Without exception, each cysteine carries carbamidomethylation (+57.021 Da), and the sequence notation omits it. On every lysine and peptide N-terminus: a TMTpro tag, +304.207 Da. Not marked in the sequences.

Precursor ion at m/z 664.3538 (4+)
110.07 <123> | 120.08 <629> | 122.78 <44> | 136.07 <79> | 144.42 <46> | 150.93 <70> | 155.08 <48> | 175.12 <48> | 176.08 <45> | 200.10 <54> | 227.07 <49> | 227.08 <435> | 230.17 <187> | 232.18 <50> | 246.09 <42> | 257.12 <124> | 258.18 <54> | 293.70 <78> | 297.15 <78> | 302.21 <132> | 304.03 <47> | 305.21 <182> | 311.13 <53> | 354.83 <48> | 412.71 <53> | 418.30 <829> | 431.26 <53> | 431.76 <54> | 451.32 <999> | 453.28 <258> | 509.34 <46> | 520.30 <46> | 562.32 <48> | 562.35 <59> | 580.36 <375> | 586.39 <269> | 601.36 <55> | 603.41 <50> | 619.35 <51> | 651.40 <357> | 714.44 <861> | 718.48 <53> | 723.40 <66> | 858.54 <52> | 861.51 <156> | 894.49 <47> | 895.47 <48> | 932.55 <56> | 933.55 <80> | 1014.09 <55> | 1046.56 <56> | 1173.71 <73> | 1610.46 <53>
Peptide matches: {"LPAQFAQQAQGANMDQAEK": "very high, 99%"}
Modified residues: only the fixed ones
Error: +3.1 ppm
Bonds covered: 9 of 18
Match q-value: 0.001
Observed mass: 2653.386 Da
Residues whose order the peaks leave open: P2-A3, Q7-M14, D15-Q16
Ions assigned: immonium F (120.08), internal AQ (200.10), internal NM (246.09), internal QQ (257.12), internal PAQ (297.15), cleaved tag (305.21), b1 (418.30), y1 (451.32), y2-H2O (562.35), y2 (580.36), b3 (586.39), y3 (651.40), b4 (714.44), b5 (861.51), y5 (894.49), b6 (932.55)

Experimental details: The protease here was trypsin. Source instrument: Orbitrap Exploris 480. Charge deconvolution was applied to those fragments whose charge was readable.